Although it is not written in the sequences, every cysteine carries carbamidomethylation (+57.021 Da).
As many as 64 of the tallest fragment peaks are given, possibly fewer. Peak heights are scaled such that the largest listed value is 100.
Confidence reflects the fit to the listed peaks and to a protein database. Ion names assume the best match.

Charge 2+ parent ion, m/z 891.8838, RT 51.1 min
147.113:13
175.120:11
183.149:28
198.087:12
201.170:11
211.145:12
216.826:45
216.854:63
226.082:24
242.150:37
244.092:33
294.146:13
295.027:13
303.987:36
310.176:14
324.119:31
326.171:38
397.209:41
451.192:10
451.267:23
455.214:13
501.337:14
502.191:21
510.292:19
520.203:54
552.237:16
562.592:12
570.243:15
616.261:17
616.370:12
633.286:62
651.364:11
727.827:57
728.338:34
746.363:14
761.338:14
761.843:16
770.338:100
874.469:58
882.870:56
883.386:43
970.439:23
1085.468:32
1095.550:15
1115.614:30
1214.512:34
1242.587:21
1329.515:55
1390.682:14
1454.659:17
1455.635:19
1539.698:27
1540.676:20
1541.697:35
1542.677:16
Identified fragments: y1+ +K (147.11); y2+ +Y (310.18); y3+ +S (397.21); y4+ +I (510.29); y8+ (970.44); y9+ +D (1085.47); y10+ +E (1214.51); y11+ +D (1329.52); y13++ +PL (770.34); b2+ +QD (244.09); y13-H2O++ (761.34); b2-H2O+ (226.08); b3-NH3+ (324.12); b5-NH3+ (552.24); p-H2O++ (882.87); internal-DPL (326.17); internal-PLDE (455.21); internal-PLDED (570.24); y13-H2O++ M+1 (761.84)
Rank 1: QDPLDEDEDTDISYK
Assignment confidence: 0.99
PTMs: none | Elemental formula: C74H111N17O34 | Calculated monoisotopic mass: 1781.7479 Da | Mass error: +2.9 ppm | Cleavages seen: 9 of 14 | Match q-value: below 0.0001 | Protein: Sodium/bile acid cotransporter 4 (SLC10A4, A0JNQ1) | Precursor neutral mass: 1781.753 Da | Residues the ladder does not order: Q1-D2, P3-L4, E8-D11
Probably mixed in: LQSPDM[+15.9949]GGNESSIYLR, 2+, precursor 891.92. Ions: y1+ (175.12); b2+ (242.15); y3+ (451.27); y10+ (1095.55); y11+ (1242.59); y13+ (1454.66); y14+ (1541.70)

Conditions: Origin (species): Bos taurus. The sample: material: hypothalamic arcuate nucleus. Digestion of the proteins employed trypsin. The spectra come from Q Exactive HF, and fragmentation was by HCD.